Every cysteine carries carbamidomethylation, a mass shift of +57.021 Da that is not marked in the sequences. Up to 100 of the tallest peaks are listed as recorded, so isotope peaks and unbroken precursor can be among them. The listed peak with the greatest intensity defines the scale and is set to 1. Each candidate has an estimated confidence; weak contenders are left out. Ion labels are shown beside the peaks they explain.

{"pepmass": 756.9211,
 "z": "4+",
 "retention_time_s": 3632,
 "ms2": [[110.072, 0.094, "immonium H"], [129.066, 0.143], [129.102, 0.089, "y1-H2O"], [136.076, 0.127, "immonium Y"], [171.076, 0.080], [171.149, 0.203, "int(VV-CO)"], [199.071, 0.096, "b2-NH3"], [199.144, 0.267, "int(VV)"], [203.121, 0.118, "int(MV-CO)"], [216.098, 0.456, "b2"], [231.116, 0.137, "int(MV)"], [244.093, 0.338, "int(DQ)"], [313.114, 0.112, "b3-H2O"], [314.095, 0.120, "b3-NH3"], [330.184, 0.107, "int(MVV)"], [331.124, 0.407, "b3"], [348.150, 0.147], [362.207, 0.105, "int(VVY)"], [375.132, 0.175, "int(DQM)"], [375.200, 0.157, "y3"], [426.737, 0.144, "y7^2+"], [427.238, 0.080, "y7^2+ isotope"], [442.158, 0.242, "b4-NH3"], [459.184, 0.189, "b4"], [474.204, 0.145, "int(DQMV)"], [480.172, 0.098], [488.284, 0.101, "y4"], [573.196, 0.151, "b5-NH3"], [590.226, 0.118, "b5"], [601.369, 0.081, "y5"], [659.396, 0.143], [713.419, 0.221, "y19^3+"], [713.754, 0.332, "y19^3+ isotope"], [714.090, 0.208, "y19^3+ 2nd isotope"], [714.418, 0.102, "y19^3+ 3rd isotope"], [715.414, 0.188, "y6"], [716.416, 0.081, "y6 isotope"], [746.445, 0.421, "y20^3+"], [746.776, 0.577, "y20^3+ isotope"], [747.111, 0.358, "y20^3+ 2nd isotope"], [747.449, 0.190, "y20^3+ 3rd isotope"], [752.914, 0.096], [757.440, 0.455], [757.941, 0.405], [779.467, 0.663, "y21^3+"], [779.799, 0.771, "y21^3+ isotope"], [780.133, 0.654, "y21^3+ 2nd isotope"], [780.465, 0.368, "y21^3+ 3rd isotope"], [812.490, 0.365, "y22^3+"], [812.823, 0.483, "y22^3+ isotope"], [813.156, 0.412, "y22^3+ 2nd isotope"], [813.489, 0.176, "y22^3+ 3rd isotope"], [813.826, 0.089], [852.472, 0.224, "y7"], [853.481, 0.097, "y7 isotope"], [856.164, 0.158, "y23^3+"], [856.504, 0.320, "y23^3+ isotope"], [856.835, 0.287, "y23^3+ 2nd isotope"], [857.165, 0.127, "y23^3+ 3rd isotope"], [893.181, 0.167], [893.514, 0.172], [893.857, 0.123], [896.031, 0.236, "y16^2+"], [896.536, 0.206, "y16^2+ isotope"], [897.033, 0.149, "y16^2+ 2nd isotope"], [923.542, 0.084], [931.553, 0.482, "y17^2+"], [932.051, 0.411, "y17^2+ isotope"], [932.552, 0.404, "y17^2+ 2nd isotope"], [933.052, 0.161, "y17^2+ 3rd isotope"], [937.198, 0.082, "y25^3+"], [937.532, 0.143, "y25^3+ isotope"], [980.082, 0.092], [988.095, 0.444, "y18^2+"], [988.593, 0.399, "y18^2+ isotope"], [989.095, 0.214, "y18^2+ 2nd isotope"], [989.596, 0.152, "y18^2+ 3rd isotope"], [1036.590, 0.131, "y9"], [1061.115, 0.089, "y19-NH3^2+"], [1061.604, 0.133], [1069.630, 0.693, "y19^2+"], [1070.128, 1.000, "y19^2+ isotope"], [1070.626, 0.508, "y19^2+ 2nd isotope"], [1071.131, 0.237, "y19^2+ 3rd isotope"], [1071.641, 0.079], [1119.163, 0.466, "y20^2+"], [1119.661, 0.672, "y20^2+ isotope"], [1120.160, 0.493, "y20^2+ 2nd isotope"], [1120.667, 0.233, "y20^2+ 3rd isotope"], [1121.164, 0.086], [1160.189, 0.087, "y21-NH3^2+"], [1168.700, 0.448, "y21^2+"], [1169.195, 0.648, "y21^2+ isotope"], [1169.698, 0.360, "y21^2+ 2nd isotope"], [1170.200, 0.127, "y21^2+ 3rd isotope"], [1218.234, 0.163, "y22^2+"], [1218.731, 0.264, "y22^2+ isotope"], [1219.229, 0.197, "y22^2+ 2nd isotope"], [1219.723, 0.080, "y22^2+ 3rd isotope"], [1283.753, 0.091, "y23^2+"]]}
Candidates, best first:
1. TNDQMVVVYLASLIRSVVALHNLINNK	confident, 99%
Modified residues: none
Error: -1.2 ppm
Share of listed intensity explained: 90%
Bond coverage: 16 of 26
Source protein: 26S proteasome non-ATPase regulatory subunit 7 (PSMD7, P51665)
Protein positions: 253-279
Taxon: Homo sapiens
Observed mass: 3023.655 Da
Stretches of unproven order: T1-N2, S12-V18, A19-L20, N25-K27

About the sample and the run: Source organism: Homo sapiens. Proteins were digested with trypsin. The fragments were produced by HCD.